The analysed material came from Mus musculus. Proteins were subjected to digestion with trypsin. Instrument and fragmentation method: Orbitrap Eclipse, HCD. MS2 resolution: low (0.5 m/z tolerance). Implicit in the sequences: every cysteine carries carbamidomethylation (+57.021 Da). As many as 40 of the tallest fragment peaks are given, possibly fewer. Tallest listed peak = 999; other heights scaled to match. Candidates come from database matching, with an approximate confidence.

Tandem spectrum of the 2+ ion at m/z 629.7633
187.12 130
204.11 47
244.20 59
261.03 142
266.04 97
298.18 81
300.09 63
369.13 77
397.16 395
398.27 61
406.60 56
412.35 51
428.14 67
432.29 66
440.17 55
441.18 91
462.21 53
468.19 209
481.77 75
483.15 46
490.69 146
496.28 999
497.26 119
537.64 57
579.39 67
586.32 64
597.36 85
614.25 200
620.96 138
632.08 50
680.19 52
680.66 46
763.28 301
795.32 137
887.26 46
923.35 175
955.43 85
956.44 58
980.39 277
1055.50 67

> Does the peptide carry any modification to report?
No modification to report.

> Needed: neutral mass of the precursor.
With 1.00728 as the proton mass, (m/z − 1.00728) × 2 = 1257.512 Da.

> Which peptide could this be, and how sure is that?
AGHMVPSDQGEM
How sure: 0.99

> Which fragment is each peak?
y2-H2O = 261.03, b3 = 266.04, a4 = 369.13, b4 = 397.16, b4 iso1 = 398.27, b9^2+ = 462.21, a5 = 468.19, b10^2+ = 490.69, b5 = 496.28, b5 iso1 = 497.26, y5 = 579.39, precursor-H2O^2+ = 620.96, b7 = 680.19, y7 = 763.28, b8 = 795.32, b9 = 923.35, b10 = 980.39